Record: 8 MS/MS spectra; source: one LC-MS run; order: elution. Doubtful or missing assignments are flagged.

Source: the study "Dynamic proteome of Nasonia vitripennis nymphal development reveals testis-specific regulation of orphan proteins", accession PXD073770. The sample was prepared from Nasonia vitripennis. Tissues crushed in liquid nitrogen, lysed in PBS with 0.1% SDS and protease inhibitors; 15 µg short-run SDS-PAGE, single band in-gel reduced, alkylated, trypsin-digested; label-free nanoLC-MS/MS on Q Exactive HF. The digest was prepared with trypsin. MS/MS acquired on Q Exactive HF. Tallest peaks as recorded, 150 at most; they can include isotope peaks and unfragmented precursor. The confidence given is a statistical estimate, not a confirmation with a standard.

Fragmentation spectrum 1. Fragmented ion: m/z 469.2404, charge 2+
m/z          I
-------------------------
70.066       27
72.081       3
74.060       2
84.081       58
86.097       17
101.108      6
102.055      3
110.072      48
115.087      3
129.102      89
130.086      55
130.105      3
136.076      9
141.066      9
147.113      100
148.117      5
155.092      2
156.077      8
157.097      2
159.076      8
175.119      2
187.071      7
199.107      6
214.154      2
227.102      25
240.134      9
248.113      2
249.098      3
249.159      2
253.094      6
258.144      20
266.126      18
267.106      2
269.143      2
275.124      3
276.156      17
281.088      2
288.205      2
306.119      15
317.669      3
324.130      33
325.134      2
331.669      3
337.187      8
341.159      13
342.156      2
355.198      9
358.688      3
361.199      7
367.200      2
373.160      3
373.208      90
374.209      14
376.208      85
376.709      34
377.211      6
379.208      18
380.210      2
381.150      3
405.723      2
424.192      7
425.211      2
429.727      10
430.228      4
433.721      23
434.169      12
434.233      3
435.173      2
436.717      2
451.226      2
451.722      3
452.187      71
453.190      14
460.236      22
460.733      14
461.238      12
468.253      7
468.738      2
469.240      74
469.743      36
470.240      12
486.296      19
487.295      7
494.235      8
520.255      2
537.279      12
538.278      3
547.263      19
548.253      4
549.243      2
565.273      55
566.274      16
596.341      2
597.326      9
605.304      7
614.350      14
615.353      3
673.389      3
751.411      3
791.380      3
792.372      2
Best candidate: ADHQIPEK (confident, 99%)
Modifications: none
Explained intensity: 86%
Precursor neutral mass: 936.466 Da
Specificity: one end was not made by the enzyme
Residues whose order the peaks leave open: none
Peak annotations: imm P 70.066, imm K-NH3 84.081, imm L/I 86.097, imm K 101.108, imm E 102.055, imm H 110.072, y1-H2O 129.102, y1-NH3 130.086, y1-H2O isotope 130.105, y1 147.113, y1 isotope 148.117, a2 159.076, b2 187.071, internal PE-CO 199.107, internal PE 227.102, internal DH 253.094, y2-H2O 258.144, internal HQ 266.126, y2 276.156, b3-H2O 306.119, b3 324.130, b3 isotope 325.134, b6++ 331.669, y3-H2O 355.198, y6-H2O++ 367.200, y3 373.208, y3 isotope 374.209, y6++ 376.208, y6++ isotope 376.709, y6++ 2nd isotope 377.211, internal HQI 379.208, internal HQI isotope 380.210, internal DHQ 381.150, a4 424.192, y7-NH3++ 425.211, y7++ 433.721, b4 452.187, b4 isotope 453.190, p-H2O++ 460.236, p-H2O++ isotope 460.733, p-H2O++ 2nd isotope 461.238, p++ 469.240, p++ isotope 469.743, y4 486.296, internal DHQI 494.235, a5 537.279, a5 isotope 538.278, b5-H2O 547.263, b5 565.273, b5 isotope 566.274, y5-H2O 596.341, y5-NH3 597.326, y5 614.350, y5 isotope 615.353, y6 751.411

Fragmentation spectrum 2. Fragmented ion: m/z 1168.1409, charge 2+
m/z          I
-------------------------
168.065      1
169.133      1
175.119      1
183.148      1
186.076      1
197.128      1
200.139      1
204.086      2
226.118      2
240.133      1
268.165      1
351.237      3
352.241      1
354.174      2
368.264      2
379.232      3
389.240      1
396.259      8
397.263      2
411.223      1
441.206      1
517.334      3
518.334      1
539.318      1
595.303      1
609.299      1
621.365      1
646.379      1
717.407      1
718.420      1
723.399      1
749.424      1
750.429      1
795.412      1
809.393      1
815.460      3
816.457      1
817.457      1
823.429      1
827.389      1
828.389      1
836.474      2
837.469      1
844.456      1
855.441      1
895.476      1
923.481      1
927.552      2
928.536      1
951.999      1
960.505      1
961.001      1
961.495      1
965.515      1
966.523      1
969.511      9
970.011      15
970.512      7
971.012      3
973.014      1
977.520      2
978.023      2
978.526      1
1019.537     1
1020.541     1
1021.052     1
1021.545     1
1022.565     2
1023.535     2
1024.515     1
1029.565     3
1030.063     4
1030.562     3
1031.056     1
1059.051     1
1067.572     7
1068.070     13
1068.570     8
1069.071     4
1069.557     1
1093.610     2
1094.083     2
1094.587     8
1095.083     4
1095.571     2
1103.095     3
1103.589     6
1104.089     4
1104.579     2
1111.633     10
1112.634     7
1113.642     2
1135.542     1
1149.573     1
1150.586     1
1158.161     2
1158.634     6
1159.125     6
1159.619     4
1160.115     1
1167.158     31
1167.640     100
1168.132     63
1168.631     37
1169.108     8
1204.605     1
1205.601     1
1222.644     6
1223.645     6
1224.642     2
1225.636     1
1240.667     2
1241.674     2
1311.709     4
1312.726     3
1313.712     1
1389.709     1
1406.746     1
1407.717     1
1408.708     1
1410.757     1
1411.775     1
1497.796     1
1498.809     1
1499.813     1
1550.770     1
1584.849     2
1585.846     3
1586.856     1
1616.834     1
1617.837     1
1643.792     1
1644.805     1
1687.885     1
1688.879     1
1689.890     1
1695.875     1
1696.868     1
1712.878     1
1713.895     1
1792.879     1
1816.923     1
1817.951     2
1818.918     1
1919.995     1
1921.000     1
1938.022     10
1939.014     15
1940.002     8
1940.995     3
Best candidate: KAPVPQQSSVAEPSPLAEKLEK with an M+2 precursor (confident, 99%)
Modifications: none
Explained intensity: 45%
Precursor neutral mass: 2334.267 Da (M+2 peak)
Residues whose order the peaks leave open: P3-V4, P5-Q6, P13-S14, P15-L16
Peak annotations: internal PV-CO 169.133, internal PV 197.128, b2 200.139, internal PQ 226.118, internal APV 268.165, internal PQQ 354.174, a4 368.264, b4-NH3 379.232, y3 389.240, b4 396.259, b4 isotope 397.263, internal PLAE 411.223, internal PQQS 441.206, y4 517.334, y4 isotope 518.334, internal PLAEK 539.318, internal PSPLAE 595.303, b6 621.365, y5 646.379, y6 717.407, b7 749.424, b7 isotope 750.429, b8 836.474, b17++ 844.456, b9 923.481, y8 927.552, y18-H2O++ 960.505, y18-NH3++ 961.001, y18-NH3++ isotope 961.495, y18++ 969.511, y18++ isotope 970.011, y18++ 2nd isotope 970.512, y18++ 3rd isotope 971.012, b19++ 973.014, b20-NH3++ 1021.052, b20-NH3++ isotope 1021.545, b10 1022.565, b20++ 1029.565, b20++ isotope 1030.063, b20++ 2nd isotope 1030.562, b20++ 3rd isotope 1031.056, y20-NH3++ 1059.051, y20++ 1067.572, y20++ isotope 1068.070, y20++ 2nd isotope 1068.570, y20++ 3rd isotope 1069.071, b11 1093.610, b21++ 1094.083, y21-NH3++ 1094.587, y21-NH3++ isotope 1095.083, y21++ 1103.095, y21++ isotope 1103.589, y21++ 2nd isotope 1104.089, y10 1111.633, y10 isotope 1112.634, y10 2nd isotope 1113.642, p-NH3++ 1158.634, b12-NH3 1205.601, b12 1222.644, b12 isotope 1223.645, b12 2nd isotope 1224.642, b12 3rd isotope 1225.636, y11 1240.667, y11 isotope 1241.674, y12 1311.709, b14-NH3 1389.709, b14 1406.746, y13 1410.757, y14 1497.796, y14 isotope 1498.809, y14 2nd isotope 1499.813, y15 1584.849, y15 isotope 1585.846, y15 2nd isotope 1586.856, b16 1616.834, b16 isotope 1617.837, b17 1687.885, b17 isotope 1688.879, b17 2nd isotope 1689.890, y16-NH3 1695.875, y16-NH3 isotope 1696.868, y16 1712.878, y16 isotope 1713.895, b18 1816.923, y18-H2O 1919.995, y18-NH3 1921.000, y18 1938.022, y18 isotope 1939.014, y18 2nd isotope 1940.002, y18 3rd isotope 1940.995

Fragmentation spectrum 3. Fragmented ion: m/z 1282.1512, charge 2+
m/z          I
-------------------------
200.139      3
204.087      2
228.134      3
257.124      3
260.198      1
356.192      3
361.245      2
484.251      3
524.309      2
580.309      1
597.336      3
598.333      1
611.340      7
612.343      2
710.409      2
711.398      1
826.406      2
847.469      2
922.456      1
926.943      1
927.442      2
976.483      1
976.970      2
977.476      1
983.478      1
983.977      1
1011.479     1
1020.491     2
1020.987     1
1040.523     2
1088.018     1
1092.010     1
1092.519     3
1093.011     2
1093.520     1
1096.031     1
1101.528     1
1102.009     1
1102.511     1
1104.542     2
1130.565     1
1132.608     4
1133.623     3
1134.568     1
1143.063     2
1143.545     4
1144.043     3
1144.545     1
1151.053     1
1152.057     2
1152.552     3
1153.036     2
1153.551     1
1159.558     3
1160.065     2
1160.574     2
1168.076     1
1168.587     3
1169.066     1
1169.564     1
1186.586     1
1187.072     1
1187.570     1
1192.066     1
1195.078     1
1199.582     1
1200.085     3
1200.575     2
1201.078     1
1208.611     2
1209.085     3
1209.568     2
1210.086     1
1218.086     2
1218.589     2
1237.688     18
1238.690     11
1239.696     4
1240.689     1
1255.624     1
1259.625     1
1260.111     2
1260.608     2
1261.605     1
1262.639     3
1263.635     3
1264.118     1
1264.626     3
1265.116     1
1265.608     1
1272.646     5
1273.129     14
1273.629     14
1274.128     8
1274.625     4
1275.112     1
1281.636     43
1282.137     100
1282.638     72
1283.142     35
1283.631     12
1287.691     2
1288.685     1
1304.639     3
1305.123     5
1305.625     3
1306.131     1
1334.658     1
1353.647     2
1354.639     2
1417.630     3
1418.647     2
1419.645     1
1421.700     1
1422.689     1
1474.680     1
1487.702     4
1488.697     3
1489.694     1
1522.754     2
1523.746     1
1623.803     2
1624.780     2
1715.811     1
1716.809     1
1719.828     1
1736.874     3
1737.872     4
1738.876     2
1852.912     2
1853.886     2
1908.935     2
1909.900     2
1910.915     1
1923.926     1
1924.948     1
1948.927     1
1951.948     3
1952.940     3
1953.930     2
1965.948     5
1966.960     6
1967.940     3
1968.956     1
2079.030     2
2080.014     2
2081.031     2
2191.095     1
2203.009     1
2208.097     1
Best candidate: NIQQLGGDLTTSSDREHVSYTLK with an M+1 precursor (confident, 99%)
Modifications: none
Explained intensity: 71%
Precursor neutral mass: 2562.288 Da (M+1 peak)
Residues whose order the peaks leave open: N1-I2, G7-D8, S13-D14, R15-E16, L22-K23
Peak annotations: a2 200.139, b2 228.134, internal QQ 257.124, y2 260.198, b3 356.192, y3 361.245, b4 484.251, y4 524.309, b5-NH3 580.309, b5 597.336, y5 611.340, y5 isotope 612.343, y6 710.409, b8 826.406, y7 847.469, b9-NH3 922.456, b17++ 926.943, b17++ isotope 927.442, b18++ 976.483, y18++ 983.478, y18++ isotope 983.977, b19-NH3++ 1011.479, b10 1040.523, b20-H2O++ 1092.519, b20-H2O++ isotope 1093.011, b20-H2O++ 2nd isotope 1093.520, b20++ 1101.528, y9 1132.608, b21-NH3++ 1143.545, b21-NH3++ isotope 1144.043, b21-NH3++ 2nd isotope 1144.545, b21++ 1152.057, b21++ isotope 1152.552, y21-NH3++ 1159.558, y21-NH3++ isotope 1160.065, y21-NH3++ 2nd isotope 1160.574, y21++ 1168.076, y21++ isotope 1168.587, b22-H2O++ 1199.582, b22-NH3++ 1200.085, p-H2O++ 1272.646, p-NH3++ 1273.129, p-NH3++ isotope 1273.629, p-NH3++ 2nd isotope 1274.128, p-NH3++ 3rd isotope 1274.625, p++ 1281.636, p++ isotope 1282.137, p++ 2nd isotope 1282.638, p++ 3rd isotope 1283.142, y11 1334.658, y12 1421.700, y13 1522.754, y13 isotope 1523.746, y14 1623.803, b16 1715.811, b16 isotope 1716.809, y15-NH3 1719.828, y15 1736.874, y15 isotope 1737.872, y15 2nd isotope 1738.876, y17 1908.935, y18-NH3 1948.927, b18 1951.948, b18 isotope 1952.940, b18 2nd isotope 1953.930, y18 1965.948, y18 isotope 1966.960, y19 2079.030

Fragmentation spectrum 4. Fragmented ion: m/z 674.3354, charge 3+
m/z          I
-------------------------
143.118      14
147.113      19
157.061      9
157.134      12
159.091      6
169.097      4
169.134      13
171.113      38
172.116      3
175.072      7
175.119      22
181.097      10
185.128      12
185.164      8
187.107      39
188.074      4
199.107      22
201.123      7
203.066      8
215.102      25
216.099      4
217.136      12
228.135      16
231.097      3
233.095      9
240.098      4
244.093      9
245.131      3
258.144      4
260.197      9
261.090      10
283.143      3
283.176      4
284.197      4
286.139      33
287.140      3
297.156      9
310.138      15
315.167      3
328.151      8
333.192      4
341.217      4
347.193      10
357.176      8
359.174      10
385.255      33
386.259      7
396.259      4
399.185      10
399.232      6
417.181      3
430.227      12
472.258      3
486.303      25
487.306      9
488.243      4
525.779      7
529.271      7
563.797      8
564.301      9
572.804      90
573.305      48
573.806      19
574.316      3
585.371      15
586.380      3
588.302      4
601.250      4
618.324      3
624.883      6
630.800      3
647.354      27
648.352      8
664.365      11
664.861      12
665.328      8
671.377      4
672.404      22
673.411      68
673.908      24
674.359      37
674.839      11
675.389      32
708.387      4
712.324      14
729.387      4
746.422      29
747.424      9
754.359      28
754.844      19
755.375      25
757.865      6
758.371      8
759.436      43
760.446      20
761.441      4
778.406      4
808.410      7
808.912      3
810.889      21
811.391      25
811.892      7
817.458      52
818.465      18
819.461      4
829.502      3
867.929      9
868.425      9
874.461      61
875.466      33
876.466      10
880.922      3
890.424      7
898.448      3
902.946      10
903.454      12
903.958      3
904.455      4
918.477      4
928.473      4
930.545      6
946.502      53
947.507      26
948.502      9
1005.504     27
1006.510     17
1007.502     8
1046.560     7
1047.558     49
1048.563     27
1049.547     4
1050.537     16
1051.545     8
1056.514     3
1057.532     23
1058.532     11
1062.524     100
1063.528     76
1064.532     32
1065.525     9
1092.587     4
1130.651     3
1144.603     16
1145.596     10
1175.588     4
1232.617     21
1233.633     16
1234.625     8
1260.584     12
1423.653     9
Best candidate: DVALLGEC[Carbamidomethyl]DKGC[Carbamidomethyl]QLLAEK with an M+2 precursor (likely, 75%)
Precursor neutral mass: 2019.984 Da (M+2 peak)
Peak annotations: y1 147.113, a2 187.107, b2 215.102, a3 258.144, b3 286.139, b3 isotope 287.140, y3 347.193, b4 399.232, y13++ 754.359, y14++ 810.889, y14++ isotope 811.391, y14++ 2nd isotope 811.892, y16++ 902.946, y16++ isotope 903.454, y16++ 2nd isotope 903.958, y16++ 3rd isotope 904.455, y8 918.477, y9 1046.560, y9 isotope 1047.558, y9 2nd isotope 1048.563

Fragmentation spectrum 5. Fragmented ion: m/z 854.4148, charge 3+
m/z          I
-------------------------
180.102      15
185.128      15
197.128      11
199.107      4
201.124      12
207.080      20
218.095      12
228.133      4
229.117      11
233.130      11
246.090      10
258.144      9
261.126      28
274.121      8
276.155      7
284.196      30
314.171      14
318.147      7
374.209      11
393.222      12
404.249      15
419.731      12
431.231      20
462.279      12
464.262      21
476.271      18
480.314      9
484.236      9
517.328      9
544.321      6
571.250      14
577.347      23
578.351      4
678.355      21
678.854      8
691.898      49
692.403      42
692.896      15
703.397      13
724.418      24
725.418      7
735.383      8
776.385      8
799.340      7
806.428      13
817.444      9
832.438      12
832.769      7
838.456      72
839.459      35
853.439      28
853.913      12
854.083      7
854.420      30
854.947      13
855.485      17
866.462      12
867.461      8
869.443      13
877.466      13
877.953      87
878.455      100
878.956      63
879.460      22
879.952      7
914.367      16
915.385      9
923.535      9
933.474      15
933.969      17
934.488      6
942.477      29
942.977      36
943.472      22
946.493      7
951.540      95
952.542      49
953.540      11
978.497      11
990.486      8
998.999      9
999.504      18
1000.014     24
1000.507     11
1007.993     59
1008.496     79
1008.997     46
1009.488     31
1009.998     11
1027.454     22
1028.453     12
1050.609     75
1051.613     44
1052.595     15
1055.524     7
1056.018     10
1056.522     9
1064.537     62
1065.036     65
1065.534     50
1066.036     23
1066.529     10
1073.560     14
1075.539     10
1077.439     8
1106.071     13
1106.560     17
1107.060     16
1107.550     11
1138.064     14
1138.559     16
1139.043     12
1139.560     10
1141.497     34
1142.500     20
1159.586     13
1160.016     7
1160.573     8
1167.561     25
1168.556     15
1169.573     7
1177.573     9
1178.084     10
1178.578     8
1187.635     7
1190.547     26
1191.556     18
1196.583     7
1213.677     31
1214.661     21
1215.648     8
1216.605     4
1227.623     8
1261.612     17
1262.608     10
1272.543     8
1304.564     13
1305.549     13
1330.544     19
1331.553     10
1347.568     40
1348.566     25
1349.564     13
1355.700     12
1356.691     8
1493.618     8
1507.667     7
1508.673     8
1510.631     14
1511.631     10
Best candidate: AALHALFNLVYPEEKEGEDLNMG with an M+1 precursor (probable, 90%)
Modifications: none
Explained intensity: 29%
Precursor neutral mass: 2560.223 Da (M+1 peak)
Residues whose order the peaks leave open: A1-H4, P12-N21, M22-G23
Peak annotations: y2 207.080, b4 393.222, b8++ 419.731, b5 464.262, b9++ 476.271, internal PEEK 484.236, b6 577.347, b6 isotope 578.351, b7 724.418, b7 isotope 725.418, b14-NH3++ 776.385, b8 838.456, b8 isotope 839.459, p+++ 854.083, p+++ isotope 854.420, b17-NH3++ 933.474, b17-NH3++ isotope 933.969, b9 951.540, b9 isotope 952.542, b9 2nd isotope 953.540, b10 1050.609, b10 isotope 1051.613, b19-NH3++ 1055.524, b19-NH3++ isotope 1056.018, b19-NH3++ 2nd isotope 1056.522, b21++ 1177.573, b21++ isotope 1178.084, b21++ 2nd isotope 1178.578, b11 1213.677, y12-NH3 1330.544, y12-NH3 isotope 1331.553, y12 1347.568, y12 isotope 1348.566, y12 2nd isotope 1349.564, y13-NH3 1493.618, y13 1510.631, y13 isotope 1511.631

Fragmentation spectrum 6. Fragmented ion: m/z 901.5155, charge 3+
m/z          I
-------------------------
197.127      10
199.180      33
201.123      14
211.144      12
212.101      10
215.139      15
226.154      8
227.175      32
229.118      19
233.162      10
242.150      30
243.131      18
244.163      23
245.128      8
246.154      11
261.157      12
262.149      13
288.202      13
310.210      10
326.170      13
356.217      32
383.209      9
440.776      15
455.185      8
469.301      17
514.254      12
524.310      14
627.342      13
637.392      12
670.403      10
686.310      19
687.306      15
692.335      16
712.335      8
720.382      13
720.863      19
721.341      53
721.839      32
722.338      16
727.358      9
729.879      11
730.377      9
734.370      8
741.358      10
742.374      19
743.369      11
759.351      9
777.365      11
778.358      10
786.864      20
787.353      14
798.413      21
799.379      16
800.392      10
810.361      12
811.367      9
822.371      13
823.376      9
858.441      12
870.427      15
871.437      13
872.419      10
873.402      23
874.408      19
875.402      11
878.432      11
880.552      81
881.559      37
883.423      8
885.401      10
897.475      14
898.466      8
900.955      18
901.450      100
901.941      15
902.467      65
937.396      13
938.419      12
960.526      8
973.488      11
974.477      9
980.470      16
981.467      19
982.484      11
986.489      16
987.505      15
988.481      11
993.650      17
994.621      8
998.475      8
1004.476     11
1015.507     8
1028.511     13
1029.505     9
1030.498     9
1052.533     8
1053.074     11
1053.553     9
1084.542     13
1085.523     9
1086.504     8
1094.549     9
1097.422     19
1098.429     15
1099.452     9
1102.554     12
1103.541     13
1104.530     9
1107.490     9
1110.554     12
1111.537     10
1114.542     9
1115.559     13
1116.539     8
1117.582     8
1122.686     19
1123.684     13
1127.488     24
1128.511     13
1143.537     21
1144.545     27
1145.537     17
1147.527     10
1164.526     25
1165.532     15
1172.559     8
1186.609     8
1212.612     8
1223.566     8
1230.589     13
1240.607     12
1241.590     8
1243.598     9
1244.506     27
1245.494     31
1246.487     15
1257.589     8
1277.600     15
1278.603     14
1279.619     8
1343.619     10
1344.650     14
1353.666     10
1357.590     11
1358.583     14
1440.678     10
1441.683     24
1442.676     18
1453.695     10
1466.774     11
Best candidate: ILELLDDKPLDSNLELPIVVDLPK with an M+1 precursor (probable, 90%)
Modifications: none
Explained intensity: 15%
Precursor neutral mass: 2701.525 Da (M+1 peak)
Residues whose order the peaks leave open: L5-N13, P17-I18, V19-L22, P23-K24
Peak annotations: a2 199.180, y2-H2O 226.154, b2 227.175, y2 244.163, b3 356.217, y8++ 440.776, b4 469.301, y6 670.403, y8 880.552, y8 isotope 881.559, y9 993.650, y10 1122.686, y10 isotope 1123.684, b13 1466.774

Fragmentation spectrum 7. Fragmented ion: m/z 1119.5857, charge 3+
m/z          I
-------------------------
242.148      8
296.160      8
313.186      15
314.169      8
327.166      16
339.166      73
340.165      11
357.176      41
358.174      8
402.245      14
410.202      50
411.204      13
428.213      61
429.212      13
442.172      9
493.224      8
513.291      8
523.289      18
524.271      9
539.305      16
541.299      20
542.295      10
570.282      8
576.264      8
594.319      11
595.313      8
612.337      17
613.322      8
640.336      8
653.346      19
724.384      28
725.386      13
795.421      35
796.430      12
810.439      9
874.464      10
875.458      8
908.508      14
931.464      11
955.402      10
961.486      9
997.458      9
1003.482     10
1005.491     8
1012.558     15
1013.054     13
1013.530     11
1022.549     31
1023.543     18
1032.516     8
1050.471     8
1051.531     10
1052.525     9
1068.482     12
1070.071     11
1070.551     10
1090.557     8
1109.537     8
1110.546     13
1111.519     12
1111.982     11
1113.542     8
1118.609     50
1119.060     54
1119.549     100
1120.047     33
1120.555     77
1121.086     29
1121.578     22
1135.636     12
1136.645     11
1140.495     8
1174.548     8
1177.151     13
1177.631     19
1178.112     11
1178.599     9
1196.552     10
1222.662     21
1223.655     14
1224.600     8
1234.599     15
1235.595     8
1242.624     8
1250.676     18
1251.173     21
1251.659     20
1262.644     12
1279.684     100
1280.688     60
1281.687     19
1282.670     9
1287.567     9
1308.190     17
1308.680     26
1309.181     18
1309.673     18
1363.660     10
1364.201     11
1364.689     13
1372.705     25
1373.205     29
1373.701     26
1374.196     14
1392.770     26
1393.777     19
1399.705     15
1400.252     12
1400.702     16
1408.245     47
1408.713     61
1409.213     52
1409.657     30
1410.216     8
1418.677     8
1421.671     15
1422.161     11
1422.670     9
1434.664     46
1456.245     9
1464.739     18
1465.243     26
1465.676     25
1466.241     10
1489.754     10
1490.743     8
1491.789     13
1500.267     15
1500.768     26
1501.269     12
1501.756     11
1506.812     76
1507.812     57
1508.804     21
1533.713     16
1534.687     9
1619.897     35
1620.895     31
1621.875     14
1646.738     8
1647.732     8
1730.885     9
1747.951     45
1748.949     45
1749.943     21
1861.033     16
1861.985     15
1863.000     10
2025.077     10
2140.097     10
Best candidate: EVQALAEDFLTDYIQINIGSLNLAANHNIR with an M+1 precursor (confident, 99%)
Modifications: none
Explained intensity: 57%
Precursor neutral mass: 3355.735 Da (M+1 peak)
Residues whose order the peaks leave open: E1-Q3, L10-T11, N28-R30
Peak annotations: internal IQ 242.148, internal LAE-H2O 296.160, internal QAL 313.186, internal LAE 314.169, b3-H2O 339.166, b3 357.176, y3 402.245, b4-H2O 410.202, b4-H2O isotope 411.204, b4 428.213, b5-H2O 523.289, b5-NH3 524.271, y4 539.305, b5 541.299, b6-H2O 594.319, b6-NH3 595.313, b6 612.337, y12++ 640.336, y5 653.346, y6 724.384, y6 isotope 725.386, y7 795.421, y7 isotope 796.430, y15++ 810.439, y8 908.508, b9 1003.482, y18++ 1012.558, y18++ isotope 1013.054, y9 1022.549, y9 isotope 1023.543, y19++ 1070.071, y10 1135.636, y10 isotope 1136.645, y21++ 1177.151, y11 1222.662, y11 isotope 1223.655, y22++ 1250.676, y22++ isotope 1251.173, y12-NH3 1262.644, y12 1279.684, y12 isotope 1280.688, y12 2nd isotope 1281.687, y23++ 1308.190, y23++ isotope 1308.680, y23++ 2nd isotope 1309.181, y23++ 3rd isotope 1309.673, y24-NH3++ 1364.201, y24++ 1372.705, y24++ isotope 1373.205, y24++ 2nd isotope 1373.701, y24++ 3rd isotope 1374.196, y13 1392.770, y13 isotope 1393.777, y25-NH3++ 1399.705, y25++ 1408.245, y26-NH3++ 1456.245, y26++ 1464.739, y26++ isotope 1465.243, y27-NH3++ 1491.789, y27++ 1500.267, y27++ isotope 1500.768, y27++ 2nd isotope 1501.269, y14 1506.812, y14 isotope 1507.812, y14 2nd isotope 1508.804, y15 1619.897, y15 isotope 1620.895, y16 1747.951, y16 isotope 1748.949, y16 2nd isotope 1749.943, y17 1861.033

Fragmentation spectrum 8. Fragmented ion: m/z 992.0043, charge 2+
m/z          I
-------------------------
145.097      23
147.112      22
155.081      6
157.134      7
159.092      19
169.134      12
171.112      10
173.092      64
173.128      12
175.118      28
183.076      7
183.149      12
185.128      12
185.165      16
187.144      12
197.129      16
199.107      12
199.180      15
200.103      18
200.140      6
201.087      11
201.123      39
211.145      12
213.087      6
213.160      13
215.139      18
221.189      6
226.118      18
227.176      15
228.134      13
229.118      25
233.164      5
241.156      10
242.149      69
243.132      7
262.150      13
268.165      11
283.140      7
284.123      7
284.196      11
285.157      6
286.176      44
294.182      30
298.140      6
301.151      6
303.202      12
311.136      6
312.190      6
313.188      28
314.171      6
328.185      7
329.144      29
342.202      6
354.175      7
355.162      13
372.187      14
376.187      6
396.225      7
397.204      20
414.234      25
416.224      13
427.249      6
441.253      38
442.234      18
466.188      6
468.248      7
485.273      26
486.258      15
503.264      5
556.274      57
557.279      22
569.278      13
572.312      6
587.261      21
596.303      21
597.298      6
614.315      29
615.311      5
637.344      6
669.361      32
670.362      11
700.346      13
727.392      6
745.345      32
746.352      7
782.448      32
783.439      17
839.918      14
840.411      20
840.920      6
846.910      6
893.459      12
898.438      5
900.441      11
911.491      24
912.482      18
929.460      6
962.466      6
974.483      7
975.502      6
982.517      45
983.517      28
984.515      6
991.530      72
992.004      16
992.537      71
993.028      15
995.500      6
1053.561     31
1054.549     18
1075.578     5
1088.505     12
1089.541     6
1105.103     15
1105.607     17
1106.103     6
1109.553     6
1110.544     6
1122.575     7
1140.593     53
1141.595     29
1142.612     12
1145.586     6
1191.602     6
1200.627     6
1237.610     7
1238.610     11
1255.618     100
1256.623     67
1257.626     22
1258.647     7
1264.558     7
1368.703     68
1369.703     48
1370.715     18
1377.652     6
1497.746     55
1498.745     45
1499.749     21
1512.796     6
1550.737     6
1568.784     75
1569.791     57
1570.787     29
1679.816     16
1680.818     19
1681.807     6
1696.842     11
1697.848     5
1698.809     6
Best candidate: TAIQAEIDSAAELIDFFK with an M+1 precursor (confident, 99%)
Modifications: none
Explained intensity: 65%
Precursor neutral mass: 1981.994 Da (M+1 peak)
Residues whose order the peaks leave open: T1-A2
Peak annotations: a2 145.097, y1 147.112, b2-H2O 155.081, internal AI-CO 157.134, b2 173.092, internal AE-H2O 183.076, internal AI 185.128, internal LI-CO 199.180, internal QA 200.103, internal AE 201.087, internal ID-CO 201.123, internal EI-CO 215.139, internal LI 227.176, internal ID 229.118, internal IQ 242.149, internal EI 243.132, b3-H2O 268.165, b3 286.176, y2 294.182, internal QAE-H2O 311.136, internal AIQ 313.188, internal AEI 314.171, internal QAE 329.144, internal LID 342.202, internal IDF 376.187, b4-H2O 396.225, b4-NH3 397.204, b4 414.234, y3 441.253, b5-NH3 468.248, b5 485.273, y4 556.274, y4 isotope 557.279, b6-H2O 596.303, b6 614.315, y5 669.361, y5 isotope 670.362, b7 727.392, y6 782.448, y15-H2O++ 839.918, y15-NH3++ 840.411, y15-NH3++ isotope 840.920, y7 911.491, b9 929.460, y8 982.517, y8 isotope 983.517, y8 2nd isotope 984.515, y9 1053.561, y10-H2O 1122.575, y10 1140.593, y10 isotope 1141.595, y11-H2O 1237.610, y11-H2O isotope 1238.610, y11 1255.618, y11 isotope 1256.623, y11 2nd isotope 1257.626, y12 1368.703, y12 isotope 1369.703, y12 2nd isotope 1370.715, y13 1497.746, y13 isotope 1498.745, y13 2nd isotope 1499.749, y14 1568.784, y14 isotope 1569.791, y14 2nd isotope 1570.787, y15-NH3 1679.816, y15-NH3 isotope 1680.818, y15-NH3 2nd isotope 1681.807, y15 1696.842, y15 isotope 1697.848